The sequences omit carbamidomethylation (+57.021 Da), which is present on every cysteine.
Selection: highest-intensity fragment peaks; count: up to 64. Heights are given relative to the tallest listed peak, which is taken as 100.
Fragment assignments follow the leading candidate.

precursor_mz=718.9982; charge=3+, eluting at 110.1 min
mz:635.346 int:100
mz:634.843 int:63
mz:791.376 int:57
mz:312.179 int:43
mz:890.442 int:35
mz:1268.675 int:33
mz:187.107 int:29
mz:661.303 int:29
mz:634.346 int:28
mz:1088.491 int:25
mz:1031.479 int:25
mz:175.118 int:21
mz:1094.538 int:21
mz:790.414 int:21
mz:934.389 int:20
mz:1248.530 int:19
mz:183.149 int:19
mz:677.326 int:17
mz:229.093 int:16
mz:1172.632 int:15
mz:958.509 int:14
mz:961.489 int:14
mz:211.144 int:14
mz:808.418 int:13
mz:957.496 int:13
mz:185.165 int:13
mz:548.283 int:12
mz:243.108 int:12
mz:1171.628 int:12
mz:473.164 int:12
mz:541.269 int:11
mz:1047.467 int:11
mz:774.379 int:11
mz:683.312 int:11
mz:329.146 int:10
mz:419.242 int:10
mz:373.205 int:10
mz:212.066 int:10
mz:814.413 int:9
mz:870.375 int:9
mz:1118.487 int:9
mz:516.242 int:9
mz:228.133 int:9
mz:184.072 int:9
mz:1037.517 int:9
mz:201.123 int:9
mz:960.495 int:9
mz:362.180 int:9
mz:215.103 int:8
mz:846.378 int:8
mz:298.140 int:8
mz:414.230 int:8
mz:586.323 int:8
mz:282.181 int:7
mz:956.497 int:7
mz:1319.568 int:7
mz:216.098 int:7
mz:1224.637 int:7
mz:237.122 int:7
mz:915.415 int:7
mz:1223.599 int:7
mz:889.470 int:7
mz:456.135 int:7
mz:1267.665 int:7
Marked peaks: 175.118 y1, 419.242 y3, 548.283 y4, 677.326 y5, 683.312 b6, 791.376 y6, 846.378 b7, 890.442 y7, 1037.517 y8, 1094.538 y9, 1118.487 b10, 1248.530 b11-NH3
Leading candidate: APDVWNYSQGFVNEEMIR
How sure: 0.99
Chemical formula: C96H139N25O30S; Precursor error: -5.2 ppm; Backbone bonds with an ion: 10 of 17; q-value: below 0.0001

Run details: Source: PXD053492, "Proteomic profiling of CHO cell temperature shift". The sample is from Cricetulus griseus. Conditions of this sample: strain: CHO-K1 (monoclonal antibody producing); material: cells; medium: SFM-II; treatment: 37 °C (no shift). Digestion was done with trypsin. Acquisition: HCD on Orbitrap Eclipse.